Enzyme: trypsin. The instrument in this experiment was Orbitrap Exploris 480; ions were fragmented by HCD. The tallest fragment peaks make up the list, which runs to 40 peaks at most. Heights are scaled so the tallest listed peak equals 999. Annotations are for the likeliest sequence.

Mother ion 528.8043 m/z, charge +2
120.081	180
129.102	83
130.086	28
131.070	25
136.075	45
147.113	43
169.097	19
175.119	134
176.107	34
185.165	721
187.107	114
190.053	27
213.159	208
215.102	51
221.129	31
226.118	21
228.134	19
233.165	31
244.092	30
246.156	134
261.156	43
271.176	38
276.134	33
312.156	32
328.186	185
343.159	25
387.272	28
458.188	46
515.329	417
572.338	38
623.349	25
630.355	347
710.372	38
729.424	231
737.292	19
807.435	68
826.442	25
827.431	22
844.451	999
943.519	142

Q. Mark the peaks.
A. 175.119: y1 +R, 387.272: y3 +VL, 515.329: y5 +GA, 630.355: y6 +D, 729.424: y7 +V, 844.451: y8 +D, 943.519: y9 +V, 213.159: b2 +LV, 328.186: b3 +D, 271.176: y2-NH3, 826.442: y8-H2O, 827.431: y8-NH3, 185.165: a2, 187.107: VD-CO internal, 215.102: VD internal, 228.134: GAV internal, 244.092: DGA internal, 343.159: VDGA internal

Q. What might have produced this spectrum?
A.
#1 LVDVDGAVLR (0.99)

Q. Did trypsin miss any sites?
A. Zero.

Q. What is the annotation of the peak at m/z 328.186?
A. The ion at m/z 328.186 is b3, corresponding to the first 3 residues (LVD), charge 1+.